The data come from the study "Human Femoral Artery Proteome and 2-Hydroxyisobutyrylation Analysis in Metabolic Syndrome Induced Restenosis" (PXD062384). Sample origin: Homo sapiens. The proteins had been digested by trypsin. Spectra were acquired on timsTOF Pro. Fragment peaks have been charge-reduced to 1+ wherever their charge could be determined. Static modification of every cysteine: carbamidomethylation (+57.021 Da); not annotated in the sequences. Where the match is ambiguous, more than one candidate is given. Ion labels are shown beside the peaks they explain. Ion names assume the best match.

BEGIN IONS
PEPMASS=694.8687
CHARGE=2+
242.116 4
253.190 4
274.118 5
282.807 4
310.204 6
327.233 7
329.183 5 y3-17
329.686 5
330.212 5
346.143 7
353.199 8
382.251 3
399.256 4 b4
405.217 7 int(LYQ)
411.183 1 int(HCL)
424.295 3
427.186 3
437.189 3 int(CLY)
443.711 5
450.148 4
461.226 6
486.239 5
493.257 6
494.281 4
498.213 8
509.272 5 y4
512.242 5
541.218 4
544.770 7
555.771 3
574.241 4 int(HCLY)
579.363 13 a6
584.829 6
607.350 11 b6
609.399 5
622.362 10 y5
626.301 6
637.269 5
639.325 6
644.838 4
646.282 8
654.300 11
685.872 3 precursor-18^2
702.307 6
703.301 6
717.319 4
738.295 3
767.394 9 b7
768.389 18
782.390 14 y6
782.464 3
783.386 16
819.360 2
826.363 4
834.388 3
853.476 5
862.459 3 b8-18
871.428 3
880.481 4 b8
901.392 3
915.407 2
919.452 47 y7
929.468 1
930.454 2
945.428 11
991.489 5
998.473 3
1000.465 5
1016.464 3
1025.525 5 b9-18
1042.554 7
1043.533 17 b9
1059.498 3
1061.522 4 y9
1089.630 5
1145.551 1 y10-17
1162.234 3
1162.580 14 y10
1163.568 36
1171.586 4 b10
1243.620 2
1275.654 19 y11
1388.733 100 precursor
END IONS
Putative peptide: ILTAAHCLYQAK (0.99)
Modifications: only the fixed ones
Theoretical neutral mass: 1387.7282 Da
Precursor error: -3.9 ppm
Backbone bonds with an ion: 10 of 11
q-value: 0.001
Protein: Coagulation factor X (F10, P00742)
Position in protein: 271-282
Protein's organism: Homo sapiens
Observed mass: 1387.723 Da
Peptide ends: one end was not made by the enzyme
Residues the ladder does not order: A11-K12